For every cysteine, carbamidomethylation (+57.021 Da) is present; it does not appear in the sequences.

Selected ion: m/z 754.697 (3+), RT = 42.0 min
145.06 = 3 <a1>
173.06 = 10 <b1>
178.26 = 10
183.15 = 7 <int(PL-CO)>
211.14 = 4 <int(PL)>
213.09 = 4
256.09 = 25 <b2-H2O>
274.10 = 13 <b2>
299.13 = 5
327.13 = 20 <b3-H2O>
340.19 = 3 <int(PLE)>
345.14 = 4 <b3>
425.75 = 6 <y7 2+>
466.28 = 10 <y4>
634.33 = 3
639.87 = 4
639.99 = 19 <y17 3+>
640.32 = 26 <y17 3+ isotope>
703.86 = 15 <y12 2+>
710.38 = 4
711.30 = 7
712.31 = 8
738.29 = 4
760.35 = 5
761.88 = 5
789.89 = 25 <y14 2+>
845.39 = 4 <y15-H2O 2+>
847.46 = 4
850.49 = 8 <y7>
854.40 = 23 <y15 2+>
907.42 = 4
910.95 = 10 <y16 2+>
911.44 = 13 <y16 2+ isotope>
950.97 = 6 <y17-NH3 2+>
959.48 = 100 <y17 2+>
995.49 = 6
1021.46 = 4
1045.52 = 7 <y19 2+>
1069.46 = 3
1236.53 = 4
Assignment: [+43.0058]-ETAPLEGDQQQGDERVPPPR
Probability correct: 40%
Other contenders: something unlisted - 60%

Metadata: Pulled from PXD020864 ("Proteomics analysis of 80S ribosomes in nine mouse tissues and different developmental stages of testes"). The sample analysed here came from Mus musculus. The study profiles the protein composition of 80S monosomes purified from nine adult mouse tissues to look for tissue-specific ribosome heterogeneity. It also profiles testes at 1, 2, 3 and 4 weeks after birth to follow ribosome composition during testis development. Experimental condition: material: testis; time: adult; extract: 80S ribosome (monosome) proteins. The proteins underwent trypsin digestion. For these measurements the instrument was Orbitrap Fusion Lumos and fragmentation was done by HCD.